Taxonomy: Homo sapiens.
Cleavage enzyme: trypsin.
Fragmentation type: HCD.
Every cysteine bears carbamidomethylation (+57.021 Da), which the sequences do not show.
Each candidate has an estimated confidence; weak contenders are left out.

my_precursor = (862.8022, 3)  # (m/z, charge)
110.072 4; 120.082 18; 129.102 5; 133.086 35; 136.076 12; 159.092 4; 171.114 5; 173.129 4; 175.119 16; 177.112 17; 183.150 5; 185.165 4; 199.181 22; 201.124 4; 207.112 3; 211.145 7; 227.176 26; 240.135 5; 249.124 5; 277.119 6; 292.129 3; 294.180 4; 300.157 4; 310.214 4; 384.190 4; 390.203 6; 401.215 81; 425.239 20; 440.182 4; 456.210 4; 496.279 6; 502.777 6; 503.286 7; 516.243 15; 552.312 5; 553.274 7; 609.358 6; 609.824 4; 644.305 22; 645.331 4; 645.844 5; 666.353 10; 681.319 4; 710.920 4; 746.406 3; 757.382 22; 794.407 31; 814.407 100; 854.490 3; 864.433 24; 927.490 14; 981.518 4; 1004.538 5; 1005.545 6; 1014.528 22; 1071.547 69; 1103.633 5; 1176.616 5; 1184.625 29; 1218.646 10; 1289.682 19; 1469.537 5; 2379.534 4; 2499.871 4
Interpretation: IIFEYQPLVDAILGSLGIQDPER
Chance of being right: 0.99
Modified residues: none | Formula: C119H188N28O36 | Precursor mass error: +4.1 ppm | Backbone bonds with an ion: 18 of 22 | Protein: Ankyrin repeat and SOCS box protein 6 (ASB6, Q9NWX5) | Residues: 10-32 | Protein's organism: Homo sapiens | Neutral mass: 2585.385 Da | Stretches of unproven order: F3-E4, P7-L8, P21-E22
Ions assigned: imm. F at 120.082, imm. Y at 136.076, int LG at 171.114, int SL-28 at 173.129, y1 at 175.119, int PL-28 at 183.150, a2 at 199.181, int SL at 201.124, int PL at 211.145, b2 at 227.176, int FE-28 at 249.124, int FE at 277.119, int YQ at 292.129, int DAI at 300.157, int PLV at 310.214, y3-17 at 384.190, int IFE at 390.203, y3 at 401.215, int PLVD at 425.239, int FEY at 440.182, int PLVDA at 496.279, b4 at 503.286, y4 at 516.243, int PLVDAI at 609.358, y5 at 644.305, b5 at 666.353, y6 at 757.382, b6 at 794.407, y7 at 814.407, y8 at 927.490, b8 at 1004.538, y9 at 1014.528, y10 at 1071.547, b9 at 1103.633, y11 at 1184.625, b10 at 1218.646, b11 at 1289.682